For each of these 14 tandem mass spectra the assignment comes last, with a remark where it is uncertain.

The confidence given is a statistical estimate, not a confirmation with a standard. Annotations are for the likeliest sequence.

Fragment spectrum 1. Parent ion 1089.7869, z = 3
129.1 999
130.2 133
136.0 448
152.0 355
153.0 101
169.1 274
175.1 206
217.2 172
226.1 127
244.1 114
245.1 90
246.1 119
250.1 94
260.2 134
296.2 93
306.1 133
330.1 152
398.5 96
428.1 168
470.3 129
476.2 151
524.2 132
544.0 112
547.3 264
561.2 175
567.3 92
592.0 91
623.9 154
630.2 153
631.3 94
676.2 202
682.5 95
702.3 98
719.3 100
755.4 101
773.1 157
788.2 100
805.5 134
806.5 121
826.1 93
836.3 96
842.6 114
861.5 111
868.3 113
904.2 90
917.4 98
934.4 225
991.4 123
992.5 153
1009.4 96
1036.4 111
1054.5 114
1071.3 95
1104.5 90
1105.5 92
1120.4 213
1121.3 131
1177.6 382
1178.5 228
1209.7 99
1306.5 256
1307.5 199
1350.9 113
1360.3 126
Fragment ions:
ion	m/z
y1 +R	175.1
y2 +A	246.1
y4 +MV	476.2
y5 +A	547.3
y6 +E	676.2
y8 +EE	934.4
y10 +GE	1120.4
y11 +G	1177.6
y12 +E	1306.5
b4	470.3
b5 +P	567.3
y20-H3PO4(2+)	1105.5
b15(2+) or y8-NH3	917.4
y10 13C	1121.3
y11 13C	1178.5
y12 13C	1307.5
Possible identities:
  LMKPPS[+79.9663]PEHQS[+79.9663]PDTQQEGGEEEEAMVAR: fair, 80%
  LMKPPSPEHQS[+79.9663]PDT[+79.9663]QQEGGEEEEAMVAR: speculative, 10%
  LMKPPS[+79.9663]PEHQSPDT[+79.9663]QQEGGEEEEAMVAR: speculative, 5%
The fragments leave the site open.
Protein: ATPase MORC2A (Morc2a, Q69ZX6)

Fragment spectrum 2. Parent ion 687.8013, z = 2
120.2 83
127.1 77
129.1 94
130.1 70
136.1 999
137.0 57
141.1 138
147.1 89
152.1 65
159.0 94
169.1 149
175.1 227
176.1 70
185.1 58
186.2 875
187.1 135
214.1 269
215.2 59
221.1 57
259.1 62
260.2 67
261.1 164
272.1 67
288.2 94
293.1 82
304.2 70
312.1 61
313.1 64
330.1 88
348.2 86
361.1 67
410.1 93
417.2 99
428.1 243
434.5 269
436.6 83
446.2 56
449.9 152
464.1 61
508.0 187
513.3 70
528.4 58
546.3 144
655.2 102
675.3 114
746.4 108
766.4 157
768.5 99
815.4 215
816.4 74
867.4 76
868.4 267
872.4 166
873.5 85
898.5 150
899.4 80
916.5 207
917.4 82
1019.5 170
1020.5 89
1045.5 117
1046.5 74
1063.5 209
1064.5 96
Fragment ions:
ion	m/z
y1 +R	175.1
y2 +E	304.2
y3 +L	417.2
y4 +E	546.3
y5 +E	675.3
y6 +A	746.4
b2 +NV	214.1
b3 +F	361.1
y4-H2O	528.4
y7-H3PO4	815.4
y8-H3PO4	916.5
y9-H3PO4	1063.5
a2	186.2
Imm-F	120.2
y7-H3PO4 13C	816.4
y8-H3PO4 13C	917.4
y9-H3PO4 13C	1064.5
Possible identities:
  NVFTS[+79.9663]AEELER: good, 90%
  NVFT[+79.9663]SAEELER: speculative, 10%
The fragments leave the site open.
Modified residues: phosphorylation on S5 | Elemental formula: C55H88N15O24P | Monoisotopic mass: 1373.5864 Da | Backbone bonds with an ion: 8 of 10 | Order taken from the database: N1-V2, T4-S5

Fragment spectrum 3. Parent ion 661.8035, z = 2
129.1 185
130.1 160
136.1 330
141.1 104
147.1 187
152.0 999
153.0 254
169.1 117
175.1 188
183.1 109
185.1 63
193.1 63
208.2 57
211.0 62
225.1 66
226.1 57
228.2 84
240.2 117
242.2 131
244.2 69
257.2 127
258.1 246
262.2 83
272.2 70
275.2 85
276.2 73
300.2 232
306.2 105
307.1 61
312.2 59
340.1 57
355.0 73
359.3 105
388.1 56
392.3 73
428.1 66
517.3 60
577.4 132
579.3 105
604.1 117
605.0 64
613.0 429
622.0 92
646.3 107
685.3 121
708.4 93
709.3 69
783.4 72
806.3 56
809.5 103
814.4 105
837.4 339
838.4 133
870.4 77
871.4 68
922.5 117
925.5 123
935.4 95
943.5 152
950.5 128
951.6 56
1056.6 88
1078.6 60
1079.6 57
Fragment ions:
ion	m/z
y1 +R	175.1
y2 +S	262.2
y3 +P	359.3
y7	783.4
y7(2+)	392.3
b2 +AP	169.1
y2-H2O	244.2
y4-H3PO4	428.1
y7-H3PO4	685.3
y8-H3PO4	814.4
y9-H3PO4	943.5
y10-H3PO4	1056.6
b6-H2O	579.3
a2	141.1
p-H3PO4(2+)	613.0
Possible identities:
  APLEEGSLS[+79.9663]PSR: good, 90%
  APLEEGS[+79.9663]LSPSR: speculative, 5%
The fragments leave the site open.
Modified residues: phosphorylation on S9 | Elemental formula: C52H88N15O23P | Monoisotopic mass: 1321.5915 Da | Backbone bonds with an ion: 5 of 11 | Protein: Raftlin-2 (Rftn2, Q8CHX7) | Order taken from the database: A1-P2, L3-E5, G6-S9

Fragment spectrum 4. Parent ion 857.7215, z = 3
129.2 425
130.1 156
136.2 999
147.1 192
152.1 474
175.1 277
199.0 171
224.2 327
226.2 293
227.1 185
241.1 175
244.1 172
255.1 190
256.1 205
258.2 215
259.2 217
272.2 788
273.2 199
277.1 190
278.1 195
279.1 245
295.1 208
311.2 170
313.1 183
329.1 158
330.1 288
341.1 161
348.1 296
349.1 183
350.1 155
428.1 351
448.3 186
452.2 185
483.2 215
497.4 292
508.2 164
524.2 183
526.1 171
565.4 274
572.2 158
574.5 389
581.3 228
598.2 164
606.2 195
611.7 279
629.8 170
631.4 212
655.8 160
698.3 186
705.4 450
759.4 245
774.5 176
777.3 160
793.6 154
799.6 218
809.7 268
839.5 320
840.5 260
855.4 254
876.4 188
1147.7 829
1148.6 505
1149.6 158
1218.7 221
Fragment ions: no assignments
Possible identities: none found

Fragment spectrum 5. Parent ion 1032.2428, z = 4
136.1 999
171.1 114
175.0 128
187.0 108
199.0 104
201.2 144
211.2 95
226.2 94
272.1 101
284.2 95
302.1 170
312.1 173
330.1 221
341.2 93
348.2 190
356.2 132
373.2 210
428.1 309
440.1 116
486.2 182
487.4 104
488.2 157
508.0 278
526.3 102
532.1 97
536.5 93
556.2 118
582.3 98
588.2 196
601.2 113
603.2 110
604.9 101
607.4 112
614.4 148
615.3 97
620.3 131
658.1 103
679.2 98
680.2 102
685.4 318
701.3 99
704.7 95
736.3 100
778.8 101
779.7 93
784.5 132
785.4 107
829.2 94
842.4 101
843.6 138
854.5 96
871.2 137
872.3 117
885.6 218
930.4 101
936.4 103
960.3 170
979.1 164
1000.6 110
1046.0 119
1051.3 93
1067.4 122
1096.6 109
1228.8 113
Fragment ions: no assignments
Possible identities: not identified

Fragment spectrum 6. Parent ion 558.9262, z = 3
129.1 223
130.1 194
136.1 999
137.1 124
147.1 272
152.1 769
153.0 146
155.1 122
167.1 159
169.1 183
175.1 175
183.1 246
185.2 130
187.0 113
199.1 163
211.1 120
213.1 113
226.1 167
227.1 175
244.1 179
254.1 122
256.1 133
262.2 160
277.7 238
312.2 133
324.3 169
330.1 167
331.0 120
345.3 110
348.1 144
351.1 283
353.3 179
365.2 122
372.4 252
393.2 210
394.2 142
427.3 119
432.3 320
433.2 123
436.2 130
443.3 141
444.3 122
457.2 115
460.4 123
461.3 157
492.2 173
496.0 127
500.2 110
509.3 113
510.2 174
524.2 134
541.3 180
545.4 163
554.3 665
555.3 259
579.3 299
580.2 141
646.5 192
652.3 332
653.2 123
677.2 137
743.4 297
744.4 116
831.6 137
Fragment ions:
ion	m/z
y1 +K	147.1
y2 +D	262.2
y4 +GL	432.3
y5 +I	545.4
y6 +T	646.5
y7 +P	743.4
b2 +DA	187.0
b6	677.2
b2-H2O	169.1
b3-H3PO4	256.1
b6-H3PO4	579.3
b6-H3PO4 13C	580.2
y7 13C	744.4
Possible identities:
  DAS[+79.9663]PPEPASPTIGLDK: fair, 70%
  DASPPEPAS[+79.9663]PTIGLDK: speculative, 25%
The fragments leave the site open.
Protein: Sterile alpha motif domain-containing protein 14 (Samd14, Q8K070)

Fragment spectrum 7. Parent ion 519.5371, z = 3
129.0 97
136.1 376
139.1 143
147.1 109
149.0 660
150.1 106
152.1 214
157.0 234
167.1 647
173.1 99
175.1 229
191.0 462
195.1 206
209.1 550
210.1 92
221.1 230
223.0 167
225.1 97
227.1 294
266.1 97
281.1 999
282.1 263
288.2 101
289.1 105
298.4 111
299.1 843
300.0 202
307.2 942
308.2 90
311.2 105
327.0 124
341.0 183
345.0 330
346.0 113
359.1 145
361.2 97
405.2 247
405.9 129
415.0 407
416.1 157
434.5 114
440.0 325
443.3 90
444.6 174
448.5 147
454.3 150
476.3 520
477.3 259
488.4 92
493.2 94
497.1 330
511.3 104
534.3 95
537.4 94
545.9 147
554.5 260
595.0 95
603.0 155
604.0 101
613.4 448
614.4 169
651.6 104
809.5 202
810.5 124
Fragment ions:
ion	m/z
y1 +R	175.1
y2 +L	288.2
y4 +GM	476.3
y5 +H	613.4
y5(2+)	307.2
y7 +PV	809.5
y7(2+)	405.2
y9(2+) +NS[+79.9663]	545.9
y8-H3PO4(2+)	440.0
y9-H3PO4(2+)	497.1
a2	227.1
b2-H3PO4 or y1-H2O	157.0
y5 13C	614.4
y7 13C	810.5
Possible identities:
  SS[+79.9663]PDNS[+79.9663]PVHGMLR: fair, 75%
  S[+79.9663]SPDNS[+79.9663]PVHGMLR: speculative, 25%
The fragments leave the site open.
Protein: Calcium-activated potassium channel subunit alpha-1 (Kcnma1, Q08460)

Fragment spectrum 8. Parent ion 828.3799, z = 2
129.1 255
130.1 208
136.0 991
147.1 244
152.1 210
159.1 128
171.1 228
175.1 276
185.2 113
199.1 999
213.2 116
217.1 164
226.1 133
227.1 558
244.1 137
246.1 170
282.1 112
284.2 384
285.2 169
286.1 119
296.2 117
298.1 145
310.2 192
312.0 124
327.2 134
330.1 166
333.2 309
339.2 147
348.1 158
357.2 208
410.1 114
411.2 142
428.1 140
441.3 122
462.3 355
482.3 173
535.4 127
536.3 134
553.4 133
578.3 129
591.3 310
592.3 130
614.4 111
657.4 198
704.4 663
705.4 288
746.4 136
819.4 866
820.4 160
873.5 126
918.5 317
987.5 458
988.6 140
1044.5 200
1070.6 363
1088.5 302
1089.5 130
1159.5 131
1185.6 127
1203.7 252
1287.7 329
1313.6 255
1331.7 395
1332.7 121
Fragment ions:
ion	m/z
y1 +R	175.1
y3 +TG	333.2
y4 +E	462.3
y5 +E	591.3
y6 +L	704.4
y7(2+) +D	410.1
y8 +V	918.5
b2 +IL	227.1
b3 +G	284.2
y9-H3PO4	987.5
y10-H3PO4	1088.5
y11-H3PO4	1203.7
y13-H3PO4	1331.7
b6-H2O	553.4
a2	199.1
a4	327.2
y5 13C	592.3
y6 13C	705.4
y9-H3PO4 13C	988.6
y10-H3PO4 13C	1089.5
y13-H3PO4 13C	1332.7
Possible identities:
  ILGADTS[+79.9663]VDLEETGR: good, 90%
  ILGADT[+79.9663]SVDLEETGR: speculative, 5%
The fragments leave the site open.
Modified residues: phosphorylation on S7 | Elemental formula: C65H111N18O30P | Monoisotopic mass: 1654.7451 Da | Backbone bonds with an ion: 9 of 14 | Protein: ATP synthase F(1) complex subunit alpha, mitochondrial (Atp5f1a, Q03265) | Order taken from the database: A4-S7, T13-G14

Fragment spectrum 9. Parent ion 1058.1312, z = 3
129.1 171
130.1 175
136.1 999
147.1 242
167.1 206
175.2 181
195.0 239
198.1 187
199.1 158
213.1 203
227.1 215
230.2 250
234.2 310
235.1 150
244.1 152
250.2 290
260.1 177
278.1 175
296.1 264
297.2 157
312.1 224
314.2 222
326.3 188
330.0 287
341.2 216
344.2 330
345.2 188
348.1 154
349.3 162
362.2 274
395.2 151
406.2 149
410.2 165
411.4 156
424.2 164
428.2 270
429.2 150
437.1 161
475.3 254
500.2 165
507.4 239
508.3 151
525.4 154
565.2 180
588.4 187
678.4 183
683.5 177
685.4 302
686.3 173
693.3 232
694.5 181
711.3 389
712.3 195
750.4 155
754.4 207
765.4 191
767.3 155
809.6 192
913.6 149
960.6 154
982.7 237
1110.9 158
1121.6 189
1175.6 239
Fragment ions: no assignments
Possible identities: no peptide assigned

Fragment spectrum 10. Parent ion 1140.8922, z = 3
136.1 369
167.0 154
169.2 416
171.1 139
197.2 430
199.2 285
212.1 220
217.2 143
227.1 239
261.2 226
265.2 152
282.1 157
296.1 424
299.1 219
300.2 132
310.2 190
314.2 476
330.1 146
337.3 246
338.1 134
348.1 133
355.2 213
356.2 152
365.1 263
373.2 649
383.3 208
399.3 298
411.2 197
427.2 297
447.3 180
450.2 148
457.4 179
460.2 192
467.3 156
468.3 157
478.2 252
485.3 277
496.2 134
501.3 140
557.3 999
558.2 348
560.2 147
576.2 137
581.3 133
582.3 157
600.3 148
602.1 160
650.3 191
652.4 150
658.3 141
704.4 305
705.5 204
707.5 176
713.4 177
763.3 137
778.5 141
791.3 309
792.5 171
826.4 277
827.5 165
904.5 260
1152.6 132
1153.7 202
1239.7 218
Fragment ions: no assignments
Possible identities: unassigned

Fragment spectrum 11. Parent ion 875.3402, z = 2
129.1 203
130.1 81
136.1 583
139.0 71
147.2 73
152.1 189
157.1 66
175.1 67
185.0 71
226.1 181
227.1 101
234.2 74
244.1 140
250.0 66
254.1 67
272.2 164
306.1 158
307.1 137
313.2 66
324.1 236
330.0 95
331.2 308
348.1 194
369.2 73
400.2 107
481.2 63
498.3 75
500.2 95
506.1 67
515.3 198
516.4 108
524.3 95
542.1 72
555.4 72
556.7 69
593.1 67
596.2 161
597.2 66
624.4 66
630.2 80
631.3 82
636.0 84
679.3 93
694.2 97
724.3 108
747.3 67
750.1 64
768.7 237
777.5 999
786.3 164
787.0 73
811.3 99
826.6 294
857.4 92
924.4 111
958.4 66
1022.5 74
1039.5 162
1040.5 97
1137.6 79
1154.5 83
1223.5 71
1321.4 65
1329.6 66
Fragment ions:
ion	m/z
y1 +K	147.2
y2 +S	234.2
y3 +P	331.2
y4 +S[+79.9663]	498.3
y12	1329.6
b2 +RS[+79.9663]	324.1
b6	694.2
b9 +QSL	1022.5
b10 +D	1137.6
y3-H2O	313.2
y4-H3PO4	400.2
y5-H3PO4	515.3
y6-H3PO4	630.2
y9-H3PO4	958.4
b2-H3PO4	226.1
b2-H2O	306.1
b7-H3PO4	724.3
b8-H3PO4	811.3
b9-H3PO4	924.4
b10-H3PO4	1039.5
b11-H3PO4	1154.5
b12-H3PO4	1321.4
a1 or y1-H2O	129.1
b6-H3PO4 or y5-NH3	596.2
p-H3PO4(2+)	826.6
b10-H3PO4 13C	1040.5
Possible identities:
  RS[+79.9663]PSADQSLDDS[+79.9663]PSK: good, 95%
  RSPS[+79.9663]ADQSLDDS[+79.9663]PSK: speculative, 5%
The fragments leave the site open.
Modified residues: phosphorylation on S2 and phosphorylation on S12 | Elemental formula: C63H106N20O34P2 | Monoisotopic mass: 1748.6656 Da | Backbone bonds with an ion: 9 of 14 | Protein: Potassium voltage-gated channel subfamily KQT member 2 (Kcnq2, Q9Z351) | Order taken from the database: R1-S2, S4-D6, Q7-L9

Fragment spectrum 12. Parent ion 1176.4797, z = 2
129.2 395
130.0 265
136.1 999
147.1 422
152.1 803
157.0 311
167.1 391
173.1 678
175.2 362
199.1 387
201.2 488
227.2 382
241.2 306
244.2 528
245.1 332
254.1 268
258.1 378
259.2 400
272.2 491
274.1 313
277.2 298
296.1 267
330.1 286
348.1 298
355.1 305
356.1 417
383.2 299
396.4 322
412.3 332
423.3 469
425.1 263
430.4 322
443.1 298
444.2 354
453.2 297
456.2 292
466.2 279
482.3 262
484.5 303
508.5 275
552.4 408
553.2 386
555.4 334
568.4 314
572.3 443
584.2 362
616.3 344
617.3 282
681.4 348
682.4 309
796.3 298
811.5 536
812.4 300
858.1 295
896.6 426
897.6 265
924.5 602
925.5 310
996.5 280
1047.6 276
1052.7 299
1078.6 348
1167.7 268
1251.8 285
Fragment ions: no assignments
Possible identities: unknown

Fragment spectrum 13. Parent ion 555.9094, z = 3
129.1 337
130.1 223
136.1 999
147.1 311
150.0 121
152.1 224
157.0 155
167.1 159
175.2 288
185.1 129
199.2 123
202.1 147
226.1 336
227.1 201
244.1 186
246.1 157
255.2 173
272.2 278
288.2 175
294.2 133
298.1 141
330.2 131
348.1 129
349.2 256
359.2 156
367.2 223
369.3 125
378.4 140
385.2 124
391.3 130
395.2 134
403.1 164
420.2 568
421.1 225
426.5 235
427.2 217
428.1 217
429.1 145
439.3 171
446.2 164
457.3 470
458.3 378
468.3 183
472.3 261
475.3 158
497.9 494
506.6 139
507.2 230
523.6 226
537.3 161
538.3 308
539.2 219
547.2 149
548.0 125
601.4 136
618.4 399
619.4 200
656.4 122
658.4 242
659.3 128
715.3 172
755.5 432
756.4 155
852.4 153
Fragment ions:
ion	m/z
y1 +R	175.2
y2 +P	272.2
y4 +TV	472.3
y5 +E	601.4
y6 +G	658.4
y7 +P	755.5
y7(2+)	378.4
y8 +P	852.4
y8(2+)	427.2
b2 +SN	202.1
y2-NH3	255.2
y9-H3PO4(2+)	468.3
b2-NH3	185.1
p-H3PO4(3+)	523.6
y6 13C	659.3
y7 13C	756.4
Possible identities:
  SNDTSQT[+79.9663]PPGETVPR: tentative, 60%
  SNDTS[+79.9663]QTPPGETVPR: speculative, 20%
  SNDT[+79.9663]SQTPPGETVPR: speculative, 15%
The fragments leave the site open.
Protein: Calpastatin (Cast, P51125)

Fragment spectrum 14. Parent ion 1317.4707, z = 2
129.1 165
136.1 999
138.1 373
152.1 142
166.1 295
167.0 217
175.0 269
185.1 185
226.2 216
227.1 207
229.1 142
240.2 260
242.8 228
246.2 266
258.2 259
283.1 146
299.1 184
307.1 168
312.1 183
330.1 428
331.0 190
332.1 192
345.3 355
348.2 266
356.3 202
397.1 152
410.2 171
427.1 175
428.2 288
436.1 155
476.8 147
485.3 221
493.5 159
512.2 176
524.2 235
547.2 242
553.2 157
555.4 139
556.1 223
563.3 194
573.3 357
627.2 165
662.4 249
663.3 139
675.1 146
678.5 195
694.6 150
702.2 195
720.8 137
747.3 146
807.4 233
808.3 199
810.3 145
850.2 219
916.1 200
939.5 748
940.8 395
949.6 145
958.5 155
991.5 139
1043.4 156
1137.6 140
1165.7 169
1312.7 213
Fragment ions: no assignments
Possible identities: none found

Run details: The specimen is from Mus musculus. Recorded on Orbitrap Fusion Lumos. Fragments were measured at unit resolution, so match them within 0.5 m/z.